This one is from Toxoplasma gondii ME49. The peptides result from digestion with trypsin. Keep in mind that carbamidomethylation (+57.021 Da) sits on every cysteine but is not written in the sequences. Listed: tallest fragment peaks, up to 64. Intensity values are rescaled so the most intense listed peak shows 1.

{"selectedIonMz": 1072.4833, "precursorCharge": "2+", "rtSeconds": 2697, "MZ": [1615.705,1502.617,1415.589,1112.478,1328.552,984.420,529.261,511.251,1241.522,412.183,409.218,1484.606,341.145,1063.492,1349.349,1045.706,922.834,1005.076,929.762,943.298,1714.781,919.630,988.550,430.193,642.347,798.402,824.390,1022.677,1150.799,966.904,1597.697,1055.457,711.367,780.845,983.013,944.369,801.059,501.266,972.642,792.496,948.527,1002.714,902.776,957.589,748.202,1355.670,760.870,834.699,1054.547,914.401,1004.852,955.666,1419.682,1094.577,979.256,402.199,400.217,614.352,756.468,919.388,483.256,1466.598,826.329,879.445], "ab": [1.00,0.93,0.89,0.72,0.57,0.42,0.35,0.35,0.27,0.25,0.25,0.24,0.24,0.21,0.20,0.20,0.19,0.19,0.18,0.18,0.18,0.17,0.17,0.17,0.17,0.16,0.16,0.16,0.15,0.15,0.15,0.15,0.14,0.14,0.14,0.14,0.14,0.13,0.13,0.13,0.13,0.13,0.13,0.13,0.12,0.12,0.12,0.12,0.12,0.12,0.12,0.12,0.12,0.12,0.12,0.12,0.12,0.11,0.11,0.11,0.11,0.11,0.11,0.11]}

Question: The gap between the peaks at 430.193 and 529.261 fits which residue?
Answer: The peaks are 99.068 apart, matching valine (V) with residue mass 99.068.

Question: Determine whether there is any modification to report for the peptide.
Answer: No, there is none to report.

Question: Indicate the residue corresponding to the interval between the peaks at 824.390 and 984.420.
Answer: Gap 160.030: cysteine (C) with carbamidomethylation, residue mass 160.031.

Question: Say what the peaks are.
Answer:
409.218,y3+ +FSR
824.390,y8+
984.420,y9+ +C
1055.457,y10+ +A
1112.478,y11+ +G
1241.522,y12+ +E
1328.552,y13+ +S
1415.589,y14+ +S
1502.617,y15+ +S
1615.705,y16+ +L
1714.781,y17+ +V
430.193,b5+
529.261,b6+ +V
642.347,b7+ +L
1484.606,y15-H2O+
1597.697,y16-H2O+
341.145,b4-H2O+
412.183,b5-H2O+
511.251,b6-H2O+
711.367,b8-H2O+
798.402,b9-H2O+
402.199,a5+
501.266,a6+
614.352,a7+

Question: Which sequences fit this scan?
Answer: EAASAVLSSSEGACTGAADFSR (99%)

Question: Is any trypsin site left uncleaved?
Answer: None present.

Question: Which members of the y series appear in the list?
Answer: y3, y8, y9, y10, y11, y12, y13, y14, y15, y16 and y17.